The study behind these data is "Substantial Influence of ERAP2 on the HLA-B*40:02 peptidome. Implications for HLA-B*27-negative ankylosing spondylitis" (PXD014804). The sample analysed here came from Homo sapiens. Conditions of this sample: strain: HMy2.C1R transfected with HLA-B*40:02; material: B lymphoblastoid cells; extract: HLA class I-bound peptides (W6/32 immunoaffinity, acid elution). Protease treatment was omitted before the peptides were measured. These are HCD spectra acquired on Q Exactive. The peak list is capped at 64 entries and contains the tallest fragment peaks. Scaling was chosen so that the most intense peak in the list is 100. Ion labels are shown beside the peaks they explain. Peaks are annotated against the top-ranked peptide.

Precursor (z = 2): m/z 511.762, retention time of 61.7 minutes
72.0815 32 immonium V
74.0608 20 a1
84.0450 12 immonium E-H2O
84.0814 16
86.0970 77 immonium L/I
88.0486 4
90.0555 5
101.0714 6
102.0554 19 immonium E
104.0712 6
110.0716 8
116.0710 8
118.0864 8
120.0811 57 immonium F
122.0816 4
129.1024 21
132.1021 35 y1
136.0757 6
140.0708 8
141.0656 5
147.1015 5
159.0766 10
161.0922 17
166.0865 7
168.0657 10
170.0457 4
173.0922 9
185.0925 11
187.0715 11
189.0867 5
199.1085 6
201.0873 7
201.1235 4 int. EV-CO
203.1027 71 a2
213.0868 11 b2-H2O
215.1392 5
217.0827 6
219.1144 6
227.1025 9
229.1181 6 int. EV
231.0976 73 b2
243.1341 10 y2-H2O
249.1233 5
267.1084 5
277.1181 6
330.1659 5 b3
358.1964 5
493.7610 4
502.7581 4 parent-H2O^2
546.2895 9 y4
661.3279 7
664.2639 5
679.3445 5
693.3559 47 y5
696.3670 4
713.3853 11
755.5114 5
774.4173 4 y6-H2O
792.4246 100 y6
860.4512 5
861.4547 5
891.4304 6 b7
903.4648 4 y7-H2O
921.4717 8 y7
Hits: {"TEVFREEL": "99%"}
Formula: C45H71N11O16; Monoisotopic mass: 1021.5080 Da; Matched intensity: 67%; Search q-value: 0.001; Observed mass: 1021.509 Da; Order taken from the database: R5-E7